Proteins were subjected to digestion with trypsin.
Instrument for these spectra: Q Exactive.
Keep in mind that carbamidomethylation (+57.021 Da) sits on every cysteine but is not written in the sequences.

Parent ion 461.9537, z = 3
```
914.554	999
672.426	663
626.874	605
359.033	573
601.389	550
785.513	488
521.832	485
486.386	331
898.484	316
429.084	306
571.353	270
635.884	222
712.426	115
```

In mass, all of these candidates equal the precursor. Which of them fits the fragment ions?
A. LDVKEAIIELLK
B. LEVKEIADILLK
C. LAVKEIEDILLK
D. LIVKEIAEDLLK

Option: B; peptide: LEVKEIADILLK.

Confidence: 99%
Peak labels:
m/z 601.389: y5
m/z 672.426: y6 +A
m/z 785.513: y7 +I
m/z 914.554: y8 +E
m/z 521.832: y9^2 +K
m/z 571.353: y10^2 +V
m/z 635.884: y11^2 +E
m/z 712.426: b6
m/z 898.484: b8 +AD
m/z 626.874: y11-H2O^2